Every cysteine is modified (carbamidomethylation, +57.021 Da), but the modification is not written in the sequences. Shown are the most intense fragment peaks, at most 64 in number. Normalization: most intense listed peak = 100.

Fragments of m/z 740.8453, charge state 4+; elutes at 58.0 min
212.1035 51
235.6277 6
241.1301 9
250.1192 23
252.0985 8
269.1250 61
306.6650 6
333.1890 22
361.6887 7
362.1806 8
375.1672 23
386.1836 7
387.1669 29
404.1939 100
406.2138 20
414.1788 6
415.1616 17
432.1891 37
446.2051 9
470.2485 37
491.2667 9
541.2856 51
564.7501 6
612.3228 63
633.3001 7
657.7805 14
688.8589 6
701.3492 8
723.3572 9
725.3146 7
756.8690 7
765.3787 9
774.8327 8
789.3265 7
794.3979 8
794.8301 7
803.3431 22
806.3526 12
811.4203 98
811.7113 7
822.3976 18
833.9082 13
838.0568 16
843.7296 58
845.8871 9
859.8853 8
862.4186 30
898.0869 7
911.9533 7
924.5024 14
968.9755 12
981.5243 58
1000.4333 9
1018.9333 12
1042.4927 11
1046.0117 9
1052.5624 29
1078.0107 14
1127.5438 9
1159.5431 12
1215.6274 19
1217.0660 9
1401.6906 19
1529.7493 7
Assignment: GPNYPNYAM[Oxidation]NVGHQGEYAGIAQAAHSAR
Confidence in the match: 0.99
PTMs: oxidation on M9 | Formula: C127H186N40O41S | Bonds covered: 20 of 27 | Observed mass: 2959.352 Da | Order not shown by the fragments: G1-N3, P5-N6, G15-E16, A21-Q22, S26-R28
Interpreted peaks: 333.1890 [y3]; 470.2485 [y4]; 235.6277 [y4^2+]; 541.2856 [y5]; 612.3228 [y6]; 306.6650 [y6^2+]; 811.4203 [y8]; 406.2138 [y8^2+]; 924.5024 [y9]; 981.5243 [y10]; 491.2667 [y10^2+]; 1052.5624 [y11]; 1215.6274 [y12]; 1401.6906 [y14]; 701.3492 [y14^2+]; 1529.7493 [y15]; 765.3787 [y15^2+]; 833.9082 [y16^2+]; 862.4186 [y17^2+]; 911.9533 [y18^2+]; 968.9755 [y19^2+]; 1042.4927 [y20^2+]; 1078.0107 [y21^2+]; 1159.5431 [y22^2+]; 843.7296 [y24^3+]; 898.0869 [y25^3+]; 269.1250 [b3]; 432.1891 [b4]; 806.3526 [b7]; 1018.9333 [b19^2+]; 723.3572 [y7-17]; 361.6887 [y7-18^2+]; 362.1806 [y7-17^2+]; 794.3979 [y8-17]; 756.8690 [y15-17^2+]; 1046.0117 [y21-64^2+]; 1127.5438 [y22-64^2+]; 252.0985 [b3-17]; 414.1788 [b4-18]; 415.1616 [b4-17]; 789.3265 [b7-17]; 241.1301 [a3]; 404.1939 [a4]; 212.1035 [PN internal]; 375.1672 [PNY internal]; 446.2051 [PNYA internal]

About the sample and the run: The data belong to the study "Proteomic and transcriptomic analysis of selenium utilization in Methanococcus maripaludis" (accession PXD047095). The sample was obtained from Methanococcus maripaludis. The sample: strain: JJ (DSM 2067); genome: CP026606; material: cells; medium: McSe medium. The digestion used trypsin. These are HCD spectra acquired on Q Exactive.